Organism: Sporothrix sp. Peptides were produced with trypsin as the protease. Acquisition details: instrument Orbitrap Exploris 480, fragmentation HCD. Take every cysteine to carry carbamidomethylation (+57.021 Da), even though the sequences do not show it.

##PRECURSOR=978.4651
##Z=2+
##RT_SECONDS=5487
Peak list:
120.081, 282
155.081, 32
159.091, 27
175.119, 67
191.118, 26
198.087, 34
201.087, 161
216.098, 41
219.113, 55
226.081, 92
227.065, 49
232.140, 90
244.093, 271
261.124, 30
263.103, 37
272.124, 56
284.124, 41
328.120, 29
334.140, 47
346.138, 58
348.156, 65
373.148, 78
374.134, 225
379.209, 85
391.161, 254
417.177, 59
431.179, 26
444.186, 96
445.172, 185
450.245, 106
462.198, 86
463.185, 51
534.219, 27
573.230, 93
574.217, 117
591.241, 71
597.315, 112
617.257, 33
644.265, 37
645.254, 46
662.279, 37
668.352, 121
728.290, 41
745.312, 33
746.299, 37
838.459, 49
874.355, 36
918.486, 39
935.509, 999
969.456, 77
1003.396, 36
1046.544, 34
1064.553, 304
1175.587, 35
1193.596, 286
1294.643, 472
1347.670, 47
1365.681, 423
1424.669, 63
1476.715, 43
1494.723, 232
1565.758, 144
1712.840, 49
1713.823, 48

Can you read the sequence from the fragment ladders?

With m/z 978.4651 and charge 2+, the precursor has a neutral mass of 1954.916 Da.

The y ions, taken from the C-terminus, build up from water plus a proton (19.018):
y1 175.119: +156.101 = R
y2 232.140: +57.021 = G
y3 379.209: +147.069 = F
y4 450.245: +71.036 = A
y5 597.315: +147.070 = F
y6 668.352: +71.037 = A
y8 838.459: +170.107 = a gap, perhaps A + V, or G + L/I
y9 935.509: +97.050 = P
y10 1064.553: +129.044 = E
y11 1193.596: +129.043 = E
y12 1294.643: +101.047 = T
y13 1365.681: +71.038 = A
y14 1494.723: +129.042 = E
y15 1565.758: +71.035 = A
y16 1712.840: +147.082 = F
From the last y ion to the intact peptide (MH+): 243.08 = a gap, perhaps D + Q, or E + N, or G + W

Start at 1.007 (a proton) and follow the b series from the N-terminus:
b2 244.093: +243.086 = a gap, perhaps D + Q, or E + N, or G + W
b3 391.161: +147.068 = F
b4 462.198: +71.037 = A
b5 591.241: +129.043 = E
b6 662.279: +71.038 = A

The steps fix <gap 243.086>FAEATEEP<gap 170.107>AFAFGR, where a mass stands for residues that they leave open.

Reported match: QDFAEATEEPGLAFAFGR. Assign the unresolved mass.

243.086 Da is QD, whose residues add up to 243.086.
170.107 Da is GL, whose residues add up to 170.106.
Its calculated mass is 1954.906 Da, and the precursor gives 1954.916.

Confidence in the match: 99%
Fragment matches:
imm. F	120.081
internal PG	155.081
y1	175.119
internal FA-CO	191.118
internal AE	201.087
a2	216.098
internal FA	219.113
b2-H2O	226.081
b2-NH3	227.065
y2	232.140
b2	244.093
internal DF	263.103
internal AEA	272.124
internal EPG	284.124
internal DFA	334.140
internal FAE	348.156
b3-H2O	373.148
b3-NH3	374.134
y3	379.209
b3	391.161
internal EATE	431.179
b4-H2O	444.186
b4-NH3	445.172
y4	450.245
b4	462.198
internal DFAE	463.185
b5-H2O	573.230
b5-NH3	574.217
b5	591.241
y5	597.315
b6-H2O	644.265
b6-NH3	645.254
b6	662.279
y6	668.352
b7-H2O	745.312
b7-NH3	746.299
y8	838.459
b8-H2O	874.355
y9-NH3	918.486
y9	935.509
prec-H2O 2+	969.456
b9-H2O	1003.396
y10-H2O	1046.544
y10	1064.553
y11-H2O	1175.587
y11	1193.596
y12	1294.643
y13-H2O	1347.670
y13	1365.681
y14-H2O	1476.715
y14	1494.723
y15	1565.758
y16	1712.840